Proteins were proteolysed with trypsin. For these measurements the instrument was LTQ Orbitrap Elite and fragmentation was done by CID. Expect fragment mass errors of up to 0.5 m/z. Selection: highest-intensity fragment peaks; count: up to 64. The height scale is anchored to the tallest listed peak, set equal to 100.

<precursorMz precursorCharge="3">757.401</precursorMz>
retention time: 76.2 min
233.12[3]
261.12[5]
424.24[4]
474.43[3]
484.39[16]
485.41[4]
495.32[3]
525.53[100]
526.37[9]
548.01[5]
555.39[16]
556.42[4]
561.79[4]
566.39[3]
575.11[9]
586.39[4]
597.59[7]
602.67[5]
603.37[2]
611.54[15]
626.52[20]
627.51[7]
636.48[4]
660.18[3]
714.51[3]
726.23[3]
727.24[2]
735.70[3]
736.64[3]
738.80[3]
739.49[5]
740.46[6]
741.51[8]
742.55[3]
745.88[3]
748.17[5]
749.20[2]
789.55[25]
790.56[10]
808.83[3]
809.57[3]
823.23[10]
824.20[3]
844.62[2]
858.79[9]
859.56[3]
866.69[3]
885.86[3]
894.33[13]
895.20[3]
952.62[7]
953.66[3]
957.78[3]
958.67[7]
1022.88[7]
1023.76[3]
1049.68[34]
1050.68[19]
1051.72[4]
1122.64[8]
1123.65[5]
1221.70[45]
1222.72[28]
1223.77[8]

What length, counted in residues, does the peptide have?
It contains 19 residues.

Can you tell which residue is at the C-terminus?
Arginine (R).

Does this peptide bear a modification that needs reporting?
None to report.

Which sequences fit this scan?
- ILEDDKNFFVPYYAAPLVR [very high]

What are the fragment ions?
484.39 → y4
485.41 → y4 M+1
525.53 → y9++
555.39 → y5
556.42 → y5 M+1
575.11 → y10++
586.39 → b5
611.54 → b10++
626.52 → y6
627.51 → y6 M+1
714.51 → b6
741.51 → b12++
789.55 → y7
790.56 → y7 M+1
823.23 → b13++
858.79 → b14++
894.33 → b15++
952.62 → y8
953.66 → y8 M+1
1049.68 → y9
1050.68 → y9 M+1
1122.64 → b9
1123.65 → b9 M+1
1221.70 → b10
1222.72 → b10 M+1

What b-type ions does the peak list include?
b5, b6, b9, b10, b12, b13, b14 and b15.

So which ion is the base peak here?
m/z: 525.53 | Ion: y9++ | Description: the last 9 residues (PYYAAPLVR), charge 2+